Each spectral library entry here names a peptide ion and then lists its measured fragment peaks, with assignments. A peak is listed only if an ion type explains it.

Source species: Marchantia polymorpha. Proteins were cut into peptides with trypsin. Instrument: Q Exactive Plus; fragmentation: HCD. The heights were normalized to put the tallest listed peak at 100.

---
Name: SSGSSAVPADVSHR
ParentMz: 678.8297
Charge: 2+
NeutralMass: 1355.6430
data:
  - [175.071, 3, "b2"]
  - [175.119, 4, "y1"]
  - [214.082, 4, "b3-18"]
  - [301.113, 3, "b4-18"]
  - [303.130, 2, "internal GSSA"]
  - [319.124, 3, "b4"]
  - [388.144, 2, "b5-18"]
  - [391.199, 4, "y7^2+"]
  - [459.182, 9, "b6-18"]
  - [477.192, 8, "b6"]
  - [498.277, 9, "y4"]
  - [548.266, 3, "a7"]
  - [558.250, 6, "b7-18"]
  - [576.264, 5, "b7"]
  - [613.301, 2, "y5"]
  - [684.337, 2, "y6"]
  - [763.377, 2, "y7-18"]
  - [764.363, 2, "y7-17"]
  - [781.394, 100, "y7"]
  - [880.461, 13, "y8"]
  - [951.499, 6, "y9"]
  - [1038.531, 6, "y10"]
Probability: 0.99

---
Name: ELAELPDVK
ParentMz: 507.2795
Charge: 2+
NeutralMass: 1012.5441
data:
  - [102.055, 20, "a1"]
  - [129.102, 10, "y1-18"]
  - [147.113, 13, "y1"]
  - [173.092, 10, "internal AE-28"]
  - [201.086, 55, "internal AE"]
  - [213.086, 18, "internal PD"]
  - [215.138, 87, "a2"]
  - [225.123, 12, "b2-18"]
  - [228.170, 8, "y2-18"]
  - [243.133, 20, "b2"]
  - [246.181, 55, "y2"]
  - [296.160, 21, "b3-18"]
  - [312.155, 15, "internal PDV"]
  - [314.170, 14, "b3"]
  - [326.171, 5, "internal LPD"]
  - [361.208, 7, "y3"]
  - [425.198, 14, "b4-18"]
  - [440.249, 5, "y4-18"]
  - [458.260, 100, "y4"]
  - [553.333, 6, "y5-18"]
  - [571.344, 54, "y5"]
  - [682.382, 11, "y6-18"]
  - [700.383, 27, "y6"]
  - [771.423, 66, "y7"]
Probability: 0.99

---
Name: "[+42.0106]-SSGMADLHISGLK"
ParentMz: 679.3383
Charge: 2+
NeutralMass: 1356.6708
data:
  - [129.102, 28, "y1-18"]
  - [147.112, 50, "y1"]
  - [256.092, 76, "b3-18"]
  - [274.103, 100, "b3"]
  - [404.250, 43, "y4"]
  - [405.143, 33, "b4"]
  - [571.308, 28, "y11^2+"]
  - [614.821, 43, "y12^2+"]
  - [654.392, 42, "y6"]
  - [767.476, 39, "y7"]
  - [882.501, 56, "y8"]
  - [953.539, 95, "y9"]
Probability: 0.90

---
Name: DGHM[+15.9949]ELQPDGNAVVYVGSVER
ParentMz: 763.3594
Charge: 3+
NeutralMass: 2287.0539
data:
  - [101.071, 6, "imm Q"]
  - [136.075, 19, "imm Y"]
  - [175.119, 17, "y1"]
  - [213.086, 12, "internal PD"]
  - [235.144, 10, "internal VY-28"]
  - [263.138, 6, "internal VY"]
  - [270.108, 6, "internal PDG"]
  - [373.170, 6, "internal GSVE"]
  - [384.150, 25, "internal PDGN"]
  - [455.185, 26, "internal PDGNA"]
  - [490.264, 9, "y4"]
  - [547.282, 48, "y5"]
  - [586.190, 10, "b5"]
  - [605.744, 11, "b11^2+"]
  - [632.255, 9, "b12-18^2+"]
  - [632.747, 7, "b12-17^2+"]
  - [641.260, 77, "b12^2+"]
  - [646.350, 36, "y6"]
  - [690.790, 8, "b13^2+"]
  - [699.274, 17, "b6"]
  - [809.415, 74, "y7"]
  - [827.333, 70, "b7"]
  - [908.482, 100, "y8"]
  - [1007.550, 32, "y9"]
  - [1281.522, 9, "b12"]
Probability: 0.99

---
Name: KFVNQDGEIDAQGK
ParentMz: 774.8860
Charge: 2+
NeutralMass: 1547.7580
data:
  - [101.107, 14, "a1"]
  - [129.102, 100, "y1-18"]
  - [130.086, 17, "y1-17"]
  - [147.113, 27, "y1"]
  - [187.108, 14, "y2-17"]
  - [204.133, 61, "y2"]
  - [357.225, 14, "b3-18"]
  - [361.183, 23, "internal FVN"]
  - [403.228, 39, "y4"]
  - [631.345, 17, "y6"]
  - [732.362, 27, "b6"]
  - [817.398, 29, "y8"]
  - [918.424, 19, "b8"]
  - [932.422, 20, "y9"]
  - [1031.499, 20, "b9"]
  - [1043.454, 15, "y10-17"]
  - [1146.530, 23, "b10"]
  - [1157.485, 18, "y11-17"]
  - [1174.516, 32, "y11"]
  - [1273.602, 23, "y12"]
  - [1420.651, 16, "y13"]
Probability: 0.99